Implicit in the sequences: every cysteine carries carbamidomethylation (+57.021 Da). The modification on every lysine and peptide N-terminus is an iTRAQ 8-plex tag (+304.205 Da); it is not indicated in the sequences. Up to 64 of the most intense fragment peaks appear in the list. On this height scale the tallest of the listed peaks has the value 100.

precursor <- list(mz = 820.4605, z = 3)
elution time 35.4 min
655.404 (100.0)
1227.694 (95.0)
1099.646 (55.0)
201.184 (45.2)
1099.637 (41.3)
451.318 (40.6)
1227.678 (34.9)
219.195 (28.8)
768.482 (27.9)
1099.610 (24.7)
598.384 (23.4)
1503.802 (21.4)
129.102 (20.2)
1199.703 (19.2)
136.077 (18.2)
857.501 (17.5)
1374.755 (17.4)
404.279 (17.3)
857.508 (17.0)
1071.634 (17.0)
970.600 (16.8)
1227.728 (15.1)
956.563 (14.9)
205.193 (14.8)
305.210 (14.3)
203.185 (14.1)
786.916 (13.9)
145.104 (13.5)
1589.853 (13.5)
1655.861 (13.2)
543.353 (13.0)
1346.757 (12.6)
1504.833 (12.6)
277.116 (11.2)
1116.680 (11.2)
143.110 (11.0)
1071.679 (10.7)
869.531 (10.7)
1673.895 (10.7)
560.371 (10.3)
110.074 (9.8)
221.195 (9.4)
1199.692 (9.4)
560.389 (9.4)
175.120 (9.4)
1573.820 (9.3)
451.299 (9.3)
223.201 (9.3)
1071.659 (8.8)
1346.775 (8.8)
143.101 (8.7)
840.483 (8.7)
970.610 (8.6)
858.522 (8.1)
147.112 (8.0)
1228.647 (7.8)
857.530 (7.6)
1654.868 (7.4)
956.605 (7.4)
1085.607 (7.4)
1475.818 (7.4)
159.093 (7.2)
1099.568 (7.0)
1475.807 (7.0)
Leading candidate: VRPAELEQFESTIGFK
Conf.: 99%
Mods: only the fixed ones; Molecular formula: C98[13C]14H179N27[15N]2O32; Calculated monoisotopic mass: 2458.3681 Da; Backbone bonds with an ion: 13 of 15; Protein match: FERM domain-containing protein (EPB41L2, A0ABI7X4X9); Protein's organism: Felis catus; Measured neutral mass: 2458.360 Da; Stretches of unproven order: P3-E5
Interpreted peaks: {"277.116": "int(FE)", "305.210": "whole tag", "404.279": "b1", "451.318": "y1", "543.353": "b2-NH3", "560.371": "b2", "598.384": "y2", "655.404": "y3", "768.482": "y4", "786.916": "b11-H2O++", "840.483": "b5-NH3", "857.508": "b5", "869.531": "y5", "956.563": "y6", "970.600": "b6", "1071.634": "a7", "1085.607": "y7", "1099.637": "b7", "1199.703": "a8", "1227.694": "b8", "1346.757": "a9", "1374.755": "b9", "1475.807": "a10", "1503.802": "b10", "1573.820": "b11-NH3"}

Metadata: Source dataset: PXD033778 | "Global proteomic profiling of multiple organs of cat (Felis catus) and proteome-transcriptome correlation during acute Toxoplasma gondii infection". The sample comes from Felis catus. The sample: time: 7 days post-infection. Digestion was done with trypsin. The data come from TripleTOF 5600.